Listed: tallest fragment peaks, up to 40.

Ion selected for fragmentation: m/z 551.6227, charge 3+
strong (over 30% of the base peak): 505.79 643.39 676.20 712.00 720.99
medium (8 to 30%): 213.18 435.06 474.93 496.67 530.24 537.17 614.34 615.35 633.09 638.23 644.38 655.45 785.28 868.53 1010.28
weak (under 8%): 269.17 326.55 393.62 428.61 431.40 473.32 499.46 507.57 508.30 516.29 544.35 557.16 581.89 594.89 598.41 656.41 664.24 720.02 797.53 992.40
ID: IVLFAVPGAFTPGC(+45.99)SK
Reliability: very strong
Modifications: methylthio (MMTS) blocking on C14 | Elemental formula: C77H121N17O19S2 | Calculated mass: 1651.8466 Da | Explained intensity: 77% | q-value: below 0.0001 | From protein: Peroxiredoxin-5 (BEMITA_LOCUS13945, A0A9P0AQ96) | Organism: Bemisia tabaci
Fragment assignments:
mz,ion
505.79,y10++
712.00,y14-H2O++
643.39,b6+
720.99,y14++
537.17,y5+
785.28,y7+
655.45,y13-H2O++
213.18,b2+
496.67,y10-H2O++
638.23,y6+
868.53,b9+
435.06,b9++
1010.28,y10+
644.38,b6+ isotope
797.53,b8+
992.40,y10-H2O+
508.30,b10++
581.89,y12-H2O++
598.41,b12-H2O++
269.17,y5++
499.46,b10-H2O++
664.24,y13++
516.29,a5+
473.32,b4+
428.61,y8++
544.35,b5+

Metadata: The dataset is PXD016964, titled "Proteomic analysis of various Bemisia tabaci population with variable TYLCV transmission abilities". Derived from Bemisia tabaci. Conditions of this sample: material: whole adult insects; medium: cotton seedlings. For digestion, trypsin was used. The peptides were measured on LTQ Orbitrap Velos. Fragment masses are of low resolution, good to about 0.5 m/z.